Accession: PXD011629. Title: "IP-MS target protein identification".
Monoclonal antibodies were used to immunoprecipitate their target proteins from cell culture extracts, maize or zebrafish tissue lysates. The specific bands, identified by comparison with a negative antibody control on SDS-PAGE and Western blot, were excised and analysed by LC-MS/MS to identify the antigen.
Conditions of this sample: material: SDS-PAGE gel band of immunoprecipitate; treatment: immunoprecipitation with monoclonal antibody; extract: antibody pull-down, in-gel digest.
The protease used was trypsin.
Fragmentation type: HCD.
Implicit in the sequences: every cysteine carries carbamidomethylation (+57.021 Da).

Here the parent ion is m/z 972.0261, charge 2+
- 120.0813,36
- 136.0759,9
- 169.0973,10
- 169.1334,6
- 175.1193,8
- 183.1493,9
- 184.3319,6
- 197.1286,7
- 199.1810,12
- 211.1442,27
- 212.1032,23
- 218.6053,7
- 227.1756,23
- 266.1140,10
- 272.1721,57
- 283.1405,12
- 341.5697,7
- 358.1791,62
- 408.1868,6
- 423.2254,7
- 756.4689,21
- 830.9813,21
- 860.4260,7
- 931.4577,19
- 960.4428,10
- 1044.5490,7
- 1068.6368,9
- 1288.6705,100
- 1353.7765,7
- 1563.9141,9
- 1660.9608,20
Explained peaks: 175.1193 [y1 +R], 860.4260 [y6], 931.4577 [y7 +A], 1044.5490 [y8 +L], 1288.6705 [y10 +PF], 227.1756 [b2 +LL], 199.1810 [a2], 358.1791 [internal-PLM(+15.99)], 120.0813 [imm. F]
Sequences that fit:
1. LLAPLM(+15.99)PFLAEELWQR (prob. 90%)
Molecular formula: C92H143N21O23S
Calculated monoisotopic mass: 1942.0386 Da
Bond coverage: 6 of 15
Order taken from the database: A3-M6, P7-F8, E11-Q15